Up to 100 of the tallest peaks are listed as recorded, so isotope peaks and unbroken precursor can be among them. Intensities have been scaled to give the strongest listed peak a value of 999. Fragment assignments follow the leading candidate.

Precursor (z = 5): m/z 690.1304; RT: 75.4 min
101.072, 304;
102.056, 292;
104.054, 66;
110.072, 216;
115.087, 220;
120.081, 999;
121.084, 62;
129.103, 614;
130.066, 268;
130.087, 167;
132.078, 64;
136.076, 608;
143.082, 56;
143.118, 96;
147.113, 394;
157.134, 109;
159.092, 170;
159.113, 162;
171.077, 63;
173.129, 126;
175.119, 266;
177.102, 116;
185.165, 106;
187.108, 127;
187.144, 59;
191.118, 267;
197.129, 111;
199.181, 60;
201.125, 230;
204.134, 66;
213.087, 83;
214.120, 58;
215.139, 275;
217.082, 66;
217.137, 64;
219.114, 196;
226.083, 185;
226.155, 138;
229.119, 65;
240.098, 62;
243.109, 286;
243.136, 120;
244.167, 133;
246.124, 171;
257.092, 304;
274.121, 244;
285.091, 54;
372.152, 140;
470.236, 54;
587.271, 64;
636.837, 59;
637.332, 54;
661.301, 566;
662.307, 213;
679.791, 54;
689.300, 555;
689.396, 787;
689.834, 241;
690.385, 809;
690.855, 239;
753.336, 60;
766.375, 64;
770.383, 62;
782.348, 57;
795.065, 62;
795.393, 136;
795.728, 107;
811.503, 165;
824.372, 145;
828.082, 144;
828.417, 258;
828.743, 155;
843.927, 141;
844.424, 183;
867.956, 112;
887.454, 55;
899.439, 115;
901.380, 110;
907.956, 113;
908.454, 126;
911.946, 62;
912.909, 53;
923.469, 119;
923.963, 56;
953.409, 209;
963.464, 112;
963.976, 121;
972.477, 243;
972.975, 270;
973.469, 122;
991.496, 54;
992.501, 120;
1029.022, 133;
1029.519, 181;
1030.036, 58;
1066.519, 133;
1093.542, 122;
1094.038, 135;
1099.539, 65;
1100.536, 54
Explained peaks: 147.113 -> y1 +K, 204.134 -> y2 +G, 470.236 -> y4 +EH, 1099.539 -> y9, 770.383 -> y13++, 843.927 -> y14++ +F, 907.956 -> y15++ +Q, 972.477 -> y16++ +E, 1029.022 -> y17++ +I, 1093.542 -> y18++ +E, 219.114 -> b2 +AF, 129.103 -> y1-H2O, 130.087 -> y1-NH3, 187.108 -> y2-NH3, 899.439 -> y15-NH3++, 963.464 -> y16-H2O++, 901.380 -> b8-H2O, 191.118 -> a2, 372.152 -> int(NQE), 101.072 -> Imm-Q, 102.056 -> Imm-E, 110.072 -> Imm-H, 120.081 -> Imm-F, 121.084 -> Imm-F iso1, 844.424 -> y14++ iso1, 908.454 -> y15++ iso1, 972.975 -> y16++ iso1, 973.469 -> y16++ iso2, 1029.519 -> y17++ iso1, 1094.038 -> y18++ iso1, 1100.536 -> y9 iso1
Assignment: AFQNQENSVNQEIEQFQQAIEKDKEEHGK at M+1
ID confidence: tentative
Other contenders: AFQNQENSVN(deam)QEIEQFQQAIEKDKEEHGK - doubtful; AFQNQENSVNQ(deam)EIEQFQQAIEKDKEEHGK - doubtful

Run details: Taxon: Homo sapiens. Recorded for this sample: material: liver tissue; method: LC-MS/MS, Q Exactive HF. Digest: trypsin. Method used for fragmentation: HCD.